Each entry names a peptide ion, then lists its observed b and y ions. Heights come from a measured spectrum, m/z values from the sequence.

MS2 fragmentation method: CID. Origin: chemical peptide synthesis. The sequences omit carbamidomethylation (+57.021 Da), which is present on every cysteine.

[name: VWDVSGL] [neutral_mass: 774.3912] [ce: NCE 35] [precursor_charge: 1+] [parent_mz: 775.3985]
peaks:
276.16 6 = y3+
286.15 16 = b2+
375.22 8 = y4+
401.18 100 = b3+
490.25 22 = y5+
500.25 75 = b4+
587.28 56 = b5+
644.30 52 = b6+
676.33 3 = y6+

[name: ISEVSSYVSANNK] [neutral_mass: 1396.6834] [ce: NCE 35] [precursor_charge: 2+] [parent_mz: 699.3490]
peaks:
201.12 3 = b2+
261.16 6 = y2+
316.67 9 = y6++
330.17 14 = b3+
375.20 23 = y3+
398.20 2 = y7++
429.23 26 = b4+
446.24 32 = y4+
485.24 3 = y9++
516.27 18 = b5+
533.27 100 = y5+
534.77 30 = y10++
599.29 18 = y11++
603.30 8 = b6+
632.34 62 = y6+
642.81 17 = y12++
766.36 23 = b7+
795.40 32 = y7+
865.43 38 = b8+
882.43 48 = y8+
952.46 15 = b9+
969.46 97 = y9+
1023.50 15 = b10+
1068.53 26 = y10+
1137.54 6 = b11+
1197.57 14 = y11+
1251.59 5 = b12+
1284.61 5 = y12+

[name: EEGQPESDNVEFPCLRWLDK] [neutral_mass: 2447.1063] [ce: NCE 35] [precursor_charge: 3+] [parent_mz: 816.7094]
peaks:
444.17 2 = b4+
544.29 1 = y8++
617.82 2 = y9++
670.27 1 = b6+
682.34 2 = y10++
788.90 3 = y12++
846.41 2 = y13++
889.93 7 = y14++
954.45 2 = y15++
1002.98 100 = y16++
1095.52 7 = y18++

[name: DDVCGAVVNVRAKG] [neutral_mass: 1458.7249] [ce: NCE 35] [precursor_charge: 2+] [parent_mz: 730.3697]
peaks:
275.17 2 = y3+
330.13 7 = b3+
372.23 3 = y7++
421.76 2 = y8++
431.27 16 = y4+
457.28 5 = y9++
485.79 7 = y10++
490.16 5 = b4+
530.34 18 = y5+
547.18 3 = b5+
565.81 38 = y11++
593.29 3 = b11++
615.34 69 = y12++
618.22 15 = b6+
628.81 8 = b12++
644.38 39 = y6+
672.86 100 = y13++
692.85 23 = b13++
717.29 13 = b7+
743.45 46 = y7+
816.36 3 = b8+
842.52 26 = y8+
913.56 11 = y9+
930.40 3 = b9+
970.58 38 = y10+
1029.47 5 = b10+
1130.61 11 = y11+
1185.57 7 = b11+
1229.68 3 = y12+
1256.61 8 = b12+

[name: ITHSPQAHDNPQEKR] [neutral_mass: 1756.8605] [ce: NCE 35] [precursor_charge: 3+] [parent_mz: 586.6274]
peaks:
215.14 3 = b2+
303.21 24 = y2+
329.19 3 = y5++
352.20 13 = b3+
386.21 13 = y6++
436.72 5 = b8++
439.23 13 = b4+
443.72 8 = y7++
494.24 13 = b9++
512.25 5 = y8++
547.77 11 = y9++
551.26 18 = b10++
560.32 24 = y4+
657.37 8 = y5+
660.33 79 = y11++
663.81 3 = b12++
664.34 5 = b6+
703.84 95 = y12++
728.33 29 = b13++
771.41 13 = y6+
772.37 100 = y13++
792.38 11 = b14++
822.90 5 = y14++
886.44 5 = y7+
987.46 8 = b9+

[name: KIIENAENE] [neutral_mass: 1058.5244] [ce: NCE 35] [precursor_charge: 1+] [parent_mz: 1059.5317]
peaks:
355.27 4 = b3+
391.15 2 = y3+
462.18 2 = y4+
484.31 11 = b4+
576.23 4 = y5+
598.36 22 = b5+
669.39 29 = b6+
705.27 8 = y6+
798.44 77 = b7+
818.35 21 = y7+
912.48 100 = b8+
931.44 11 = y8+

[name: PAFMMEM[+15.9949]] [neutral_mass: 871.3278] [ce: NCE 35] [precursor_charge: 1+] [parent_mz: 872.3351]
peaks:
295.10 4 = y2+
316.17 13 = b3+
426.14 13 = y3+
447.21 24 = b4+
557.18 15 = y4+
578.25 43 = b5+
704.25 25 = y5+
707.29 100 = b6+
775.28 2 = y6+

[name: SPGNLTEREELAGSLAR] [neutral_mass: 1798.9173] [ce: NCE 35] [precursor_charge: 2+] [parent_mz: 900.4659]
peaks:
356.16 2 = b4+
359.24 1 = y3+
428.22 1 = b8++
446.27 2 = y4+
469.24 3 = b5+
503.29 8 = y5+
551.30 18 = y10++
557.26 3 = b10++
570.29 1 = b6+
574.33 9 = y6+
615.83 2 = y11++
649.32 2 = b12++
666.35 3 = y12++
677.83 1 = b13++
687.41 31 = y7+
699.33 4 = b7+
721.35 2 = b14++
722.89 7 = y13++
777.89 1 = b15++
779.91 10 = y14++
808.42 100 = y15++
813.41 3 = b16++
816.46 17 = y8+
855.43 7 = b8+
856.95 8 = y16++
945.50 16 = y9+
984.47 9 = b9+
1101.60 11 = y10+
1113.52 23 = b10+
1226.60 6 = b11+
1297.64 9 = b12+
1354.66 3 = b13+
1441.69 3 = b14+
1554.78 3 = b15+
1625.81 13 = b16+

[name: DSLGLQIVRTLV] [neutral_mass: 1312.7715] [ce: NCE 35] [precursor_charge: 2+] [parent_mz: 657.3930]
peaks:
332.22 2 = y3+
486.26 4 = b5+
488.32 17 = y4+
491.79 9 = b9++
542.31 41 = b10++
556.36 2 = y10++
587.39 9 = y5+
598.85 100 = b11++
614.31 4 = b6+
700.47 5 = y6+
727.40 6 = b7+
826.47 14 = b8+
828.53 7 = y7+
982.57 9 = b9+
998.64 2 = y9+
1083.62 19 = b10+

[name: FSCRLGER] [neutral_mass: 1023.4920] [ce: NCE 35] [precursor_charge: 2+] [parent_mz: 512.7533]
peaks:
175.12 46 = y1+
235.11 7 = b2+
276.12 2 = b4++
304.16 4 = y2+
315.69 5 = y5++
361.18 27 = y3+
395.14 3 = b3+
395.70 16 = y6++
425.70 6 = b7++
439.22 19 = y7++
474.27 50 = y4+
551.24 21 = b4+
630.37 3 = y5+
664.32 11 = b5+
721.35 12 = b6+
790.40 1 = y6+
850.39 100 = b7+
877.43 7 = y7+

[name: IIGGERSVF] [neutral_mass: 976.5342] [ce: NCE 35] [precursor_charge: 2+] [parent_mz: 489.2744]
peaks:
166.09 11 = y1+
227.18 26 = b2+
284.20 2 = b3+
341.22 1 = b4+
376.19 1 = y7++
406.73 14 = b8++
432.73 3 = y8++
470.26 3 = b5+
508.29 2 = y4+
637.33 2 = y5+
694.35 3 = y6+
713.39 2 = b7+
751.37 100 = y7+
812.46 24 = b8+
864.46 4 = y8+

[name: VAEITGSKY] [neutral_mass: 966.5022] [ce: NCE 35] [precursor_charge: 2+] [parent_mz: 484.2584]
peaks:
171.11 30 = b2+
182.08 48 = y1+
278.14 3 = y5++
300.16 36 = b3+
310.18 11 = y2+
393.72 24 = b8++
397.21 11 = y3+
399.21 8 = y7++
413.24 36 = b4+
434.72 2 = y8++
454.23 69 = y4+
514.29 24 = b5+
555.28 93 = y5+
571.31 5 = b6+
658.34 16 = b7+
668.36 49 = y6+
786.44 100 = b8+
797.40 83 = y7+
868.44 15 = y8+

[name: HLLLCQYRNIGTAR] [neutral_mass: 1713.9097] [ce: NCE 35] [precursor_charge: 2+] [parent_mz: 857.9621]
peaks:
251.15 35 = b2+
347.20 15 = y3+
364.23 50 = b3+
404.23 35 = y4+
464.74 5 = b7++
477.32 40 = b4+
517.31 40 = y5+
539.79 20 = y9++
542.79 5 = b8++
599.81 25 = b9++
619.81 10 = y10++
631.35 100 = y6+
637.35 30 = b5+
656.35 15 = b10++
676.35 20 = y11++
684.86 35 = b11++
732.89 35 = y12++
735.39 35 = b12++
765.41 40 = b6+
770.91 65 = b13++
787.45 20 = y7+
789.43 45 = y13++
928.47 25 = b7+
950.52 10 = y8+
1078.58 20 = y9+
1084.57 45 = b8+
1198.61 25 = b9+
1238.61 15 = y10+
1311.70 25 = b10+
1351.69 20 = y11+
1368.72 15 = b11+
1469.77 10 = b12+
1540.81 60 = b13+

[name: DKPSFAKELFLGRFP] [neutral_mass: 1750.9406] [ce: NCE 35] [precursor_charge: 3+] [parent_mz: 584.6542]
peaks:
244.13 6 = b2+
263.14 1 = y2+
288.14 2 = b5++
295.18 2 = y5++
341.18 5 = b3+
368.71 1 = y6++
387.71 1 = b7++
419.24 4 = y3+
425.25 2 = y7++
428.21 3 = b4+
452.23 3 = b8++
476.26 25 = y4+
508.77 12 = b9++
553.82 8 = y9++
575.28 41 = b5+
589.35 5 = y5+
638.85 24 = b11++
646.32 4 = b6+
662.87 8 = y11++
667.36 2 = b12++
706.39 26 = y12++
736.41 17 = y6+
745.41 8 = b13++
754.92 100 = y13++
774.41 5 = b7+
818.96 21 = y14++
849.50 5 = y7+
903.46 1 = b8+
978.54 3 = y8+
1016.54 2 = b9+